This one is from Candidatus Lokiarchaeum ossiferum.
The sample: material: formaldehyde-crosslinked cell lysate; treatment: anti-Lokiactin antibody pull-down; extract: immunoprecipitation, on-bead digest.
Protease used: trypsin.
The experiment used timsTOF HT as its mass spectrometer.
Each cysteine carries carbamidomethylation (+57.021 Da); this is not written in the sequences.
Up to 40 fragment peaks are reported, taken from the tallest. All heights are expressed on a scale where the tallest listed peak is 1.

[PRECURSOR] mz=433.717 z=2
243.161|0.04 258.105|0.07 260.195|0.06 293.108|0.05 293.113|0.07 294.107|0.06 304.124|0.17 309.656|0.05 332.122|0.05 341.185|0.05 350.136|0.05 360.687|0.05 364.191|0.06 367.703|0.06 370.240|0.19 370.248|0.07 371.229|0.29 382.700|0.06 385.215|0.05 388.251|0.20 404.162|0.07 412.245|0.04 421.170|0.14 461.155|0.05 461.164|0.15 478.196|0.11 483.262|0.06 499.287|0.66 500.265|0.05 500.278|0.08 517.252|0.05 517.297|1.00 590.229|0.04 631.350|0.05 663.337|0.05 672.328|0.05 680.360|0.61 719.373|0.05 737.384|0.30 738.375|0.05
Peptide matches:
1. EGYEQIK: 95%
Mods: none
Calculated mass: 865.4181 Da
Intensity explained: 72%
Bond coverage: 5 of 6
What each peak is:
243.161|0.04[?] 258.105|0.07[?] 260.195|0.06[y2] 293.108|0.05[?] 293.113|0.07[internal YE] 294.107|0.06[?] 304.124|0.17[?] 309.656|0.05[?] 332.122|0.05[b3-H2O] 341.185|0.05[?] 350.136|0.05[b3] 360.687|0.05[y6-NH3^2] 364.191|0.06[?] 367.703|0.06[?] 370.240|0.19[?] 370.248|0.07[?] 371.229|0.29[y3-NH3] 382.700|0.06[?] 385.215|0.05[?] 388.251|0.20[y3] 404.162|0.07[?] 412.245|0.04[?] 421.170|0.14[internal YEQ] 461.155|0.05[?] 461.164|0.15[b4-H2O] 478.196|0.11[internal GYEQ] 483.262|0.06[?] 499.287|0.66[y4-H2O] 500.265|0.05[y4-NH3] 500.278|0.08[?] 517.252|0.05[?] 517.297|1.00[y4] 590.229|0.04[?] 631.350|0.05[?] 663.337|0.05[y5-NH3] 672.328|0.05[?] 680.360|0.61[y5] 719.373|0.05[y6-H2O] 737.384|0.30[y6] 738.375|0.05[?]